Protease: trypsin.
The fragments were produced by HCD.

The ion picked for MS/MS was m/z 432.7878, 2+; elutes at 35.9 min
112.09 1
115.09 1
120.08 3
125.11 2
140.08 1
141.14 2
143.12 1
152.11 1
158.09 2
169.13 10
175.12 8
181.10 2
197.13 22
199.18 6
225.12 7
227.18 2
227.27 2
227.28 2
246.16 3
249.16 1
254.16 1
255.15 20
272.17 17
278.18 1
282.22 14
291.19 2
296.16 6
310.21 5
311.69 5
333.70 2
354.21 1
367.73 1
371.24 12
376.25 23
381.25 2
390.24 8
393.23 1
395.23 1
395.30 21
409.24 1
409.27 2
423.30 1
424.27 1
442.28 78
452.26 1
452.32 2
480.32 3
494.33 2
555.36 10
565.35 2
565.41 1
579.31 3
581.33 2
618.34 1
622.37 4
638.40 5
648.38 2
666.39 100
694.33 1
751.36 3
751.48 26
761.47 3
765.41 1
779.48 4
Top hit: LIT(-18.01)IAVPR (90%)
PTMs: dehydration on T3
Formula: C41H73N11O9
Monoisotopic mass: 863.5593 Da
Precursor mass error: +2.0 ppm
Explained intensity: 61%
Residues whose order the peaks leave open: none
Fragment assignments: 175.12 (y1); 272.17 (y2); 371.24 (y3); 442.28 (y4); 555.36 (y5); 278.18 (y5++); 638.40 (y6); 751.48 (y7); 376.25 (y7++); 227.18 (b2); 310.21 (b3); 423.30 (b4); 494.33 (b5); 158.09 (y1-NH3); 254.16 (y2-H2O); 255.15 (y2-NH3); 354.21 (y3-NH3); 367.73 (y7-NH3++); 199.18 (a2); 282.22 (a3); 395.30 (a4); 424.27 (prec-NH3++); 169.13 (int. IT(-18.01)-CO); 197.13 (int. IT(-18.01)); 381.25 (int. IT(-18.01)IA); 112.09 (imm R-NH3)